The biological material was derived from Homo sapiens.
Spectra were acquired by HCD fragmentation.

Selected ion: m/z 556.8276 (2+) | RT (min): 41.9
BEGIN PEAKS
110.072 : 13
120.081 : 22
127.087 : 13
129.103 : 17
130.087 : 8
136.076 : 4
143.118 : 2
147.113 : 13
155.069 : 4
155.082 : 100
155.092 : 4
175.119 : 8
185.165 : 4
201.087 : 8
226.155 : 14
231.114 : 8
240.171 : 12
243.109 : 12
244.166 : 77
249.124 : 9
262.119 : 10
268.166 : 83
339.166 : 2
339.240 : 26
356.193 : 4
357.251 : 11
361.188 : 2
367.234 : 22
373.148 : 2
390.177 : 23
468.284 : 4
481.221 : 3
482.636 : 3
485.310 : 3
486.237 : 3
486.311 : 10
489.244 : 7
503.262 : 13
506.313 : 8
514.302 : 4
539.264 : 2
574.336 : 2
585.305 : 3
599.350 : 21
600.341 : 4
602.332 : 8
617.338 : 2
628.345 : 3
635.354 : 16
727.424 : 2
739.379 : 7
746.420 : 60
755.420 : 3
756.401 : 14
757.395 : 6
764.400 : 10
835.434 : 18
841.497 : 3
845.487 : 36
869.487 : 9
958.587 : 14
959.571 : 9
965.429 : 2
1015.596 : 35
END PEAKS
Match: PGLVFNQLPK - 99%
Modified residues: none
Elemental formula: C53H85N13O13
Calculated mass: 1111.6390 Da
Precursor error: +1.5 ppm
Share of listed intensity explained: 79%
Cleavages seen: 9 of 9
Protein: Oxidative stress-induced growth inhibitor 1 (OSGIN1, Q9UJX0)
Location: 322-331
Stretches of unproven order: none
Ion assignments:
147.113 → y1
244.166 → y2
357.251 → y3
485.310 → y4
599.350 → y5
746.420 → y6
845.487 → y7
1015.596 → y9
155.082 → b2
268.166 → b3
367.234 → b4
514.302 → b5
628.345 → b6
756.401 → b7
869.487 → b8
129.103 → y1-H2O
130.087 → y1-NH3
226.155 → y2-H2O
339.240 → y3-H2O
468.284 → y4-NH3
739.379 → b7-NH3
127.087 → a2
240.171 → a3
486.311 → a5
841.497 → a8
243.109 → int(NQ)
262.119 → int(FN)
356.193 → int(NQL)
361.188 → int(VFN)
390.177 → int(FNQ)
489.244 → int(VFNQ)
503.262 → int(FNQL)
120.081 → immonium F